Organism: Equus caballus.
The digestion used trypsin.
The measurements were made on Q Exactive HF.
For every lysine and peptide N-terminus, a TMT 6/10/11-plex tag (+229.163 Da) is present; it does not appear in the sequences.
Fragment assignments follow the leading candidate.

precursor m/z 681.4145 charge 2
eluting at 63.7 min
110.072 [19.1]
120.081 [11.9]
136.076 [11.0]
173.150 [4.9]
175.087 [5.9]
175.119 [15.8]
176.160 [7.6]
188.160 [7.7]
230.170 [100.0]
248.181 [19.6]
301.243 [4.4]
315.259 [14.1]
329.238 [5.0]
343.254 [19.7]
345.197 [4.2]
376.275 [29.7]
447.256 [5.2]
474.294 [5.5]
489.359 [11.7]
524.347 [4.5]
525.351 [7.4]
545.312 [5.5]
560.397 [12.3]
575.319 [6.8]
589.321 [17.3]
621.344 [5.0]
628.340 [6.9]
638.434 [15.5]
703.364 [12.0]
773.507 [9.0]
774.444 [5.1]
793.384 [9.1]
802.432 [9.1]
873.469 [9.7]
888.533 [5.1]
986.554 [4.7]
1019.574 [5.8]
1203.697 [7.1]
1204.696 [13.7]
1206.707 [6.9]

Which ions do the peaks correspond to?
y1 (376.275), y2 (489.359), y3 (560.397), y5 (773.507), y6 (888.533), y7 (1019.574), b1 (343.254), b2 (474.294), b3 (589.321), b4 (703.364), b5 (802.432), b6 (873.469), b7 (986.554), a1 (315.259), a5 (774.444), tag ion (230.170)

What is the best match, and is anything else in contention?
#1 LMDNVALK | 0.99

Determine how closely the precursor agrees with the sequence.
m/z calculated: 681.4150. Resulting error: -0.7 ppm.

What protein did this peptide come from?
CXXC motif containing zinc binding protein (CZIB, F6RG17), residues 48 to 55.

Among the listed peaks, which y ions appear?
y1, y2, y3, y5, y6 and y7.